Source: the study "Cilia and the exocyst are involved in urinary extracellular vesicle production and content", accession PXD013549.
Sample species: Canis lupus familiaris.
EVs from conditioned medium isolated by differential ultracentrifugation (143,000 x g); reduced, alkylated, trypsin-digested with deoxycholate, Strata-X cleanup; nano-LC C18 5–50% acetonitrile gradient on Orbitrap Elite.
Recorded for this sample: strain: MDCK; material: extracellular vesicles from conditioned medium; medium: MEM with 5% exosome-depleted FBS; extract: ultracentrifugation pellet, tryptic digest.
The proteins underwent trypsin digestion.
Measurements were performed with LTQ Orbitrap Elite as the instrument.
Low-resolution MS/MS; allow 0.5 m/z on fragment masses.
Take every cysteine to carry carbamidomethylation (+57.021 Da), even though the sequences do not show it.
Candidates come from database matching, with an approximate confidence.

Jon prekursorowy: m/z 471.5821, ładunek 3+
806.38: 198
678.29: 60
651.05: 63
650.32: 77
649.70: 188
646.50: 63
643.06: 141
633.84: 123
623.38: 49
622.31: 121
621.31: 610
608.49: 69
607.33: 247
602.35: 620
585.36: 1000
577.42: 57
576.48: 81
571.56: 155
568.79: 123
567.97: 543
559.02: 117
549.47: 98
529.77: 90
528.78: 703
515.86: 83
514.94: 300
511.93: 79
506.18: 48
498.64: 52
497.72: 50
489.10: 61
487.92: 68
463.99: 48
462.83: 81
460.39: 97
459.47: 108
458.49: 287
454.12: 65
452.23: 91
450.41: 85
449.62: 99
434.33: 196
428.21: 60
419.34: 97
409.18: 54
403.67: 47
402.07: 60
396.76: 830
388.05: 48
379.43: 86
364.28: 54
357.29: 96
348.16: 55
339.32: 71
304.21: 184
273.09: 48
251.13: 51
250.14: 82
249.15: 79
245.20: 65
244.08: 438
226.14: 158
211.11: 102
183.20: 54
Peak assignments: y2 (244.08); y3 (357.29); y5 (607.33); y7 2+ (396.76); y9 2+ (497.72); b2 (304.21); b3 (419.34); b4 (506.18); b5 (621.31); b6 (678.29); b7 (806.38); b7 2+ (403.67); b9 2+ (528.78); b10 2+ (585.36); y2-H2O (226.14); b10-H2O 2+ (576.48); y5 isotope (608.49); b5 isotope (622.31)
Rank 1: FRDSDGQHLLPK
Match probability: 99%
Modified residues: none | Calculated mass: 1411.7208 Da | Explained intensity: 49% | Species: Canis lupus | Neutral mass: 1411.724 Da